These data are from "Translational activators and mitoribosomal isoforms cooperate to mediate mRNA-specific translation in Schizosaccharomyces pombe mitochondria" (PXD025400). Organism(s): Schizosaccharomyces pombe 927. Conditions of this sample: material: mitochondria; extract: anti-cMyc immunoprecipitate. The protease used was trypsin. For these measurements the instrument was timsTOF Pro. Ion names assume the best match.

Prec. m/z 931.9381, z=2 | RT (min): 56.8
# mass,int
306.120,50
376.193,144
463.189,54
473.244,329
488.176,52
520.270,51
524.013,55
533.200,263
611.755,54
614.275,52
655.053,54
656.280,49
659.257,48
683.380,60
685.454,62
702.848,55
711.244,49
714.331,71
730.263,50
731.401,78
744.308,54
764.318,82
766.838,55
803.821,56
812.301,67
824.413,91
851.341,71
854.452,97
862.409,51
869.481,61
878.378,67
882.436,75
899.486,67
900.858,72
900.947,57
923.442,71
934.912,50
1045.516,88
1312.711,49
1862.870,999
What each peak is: 376.193 = y4+, 473.244 = y5+, 533.200 = b6-H2O+, 683.380 = y7+, 882.436 = b11-CH4SO+, 923.442 = prec-NH3++, 1045.516 = y11+, 1862.870 = prec+
Top hit: TGGSM[Oxidation]TPGLGAM[Oxidation]SPIPGSGR, 60%; alternatively something unlisted, 40%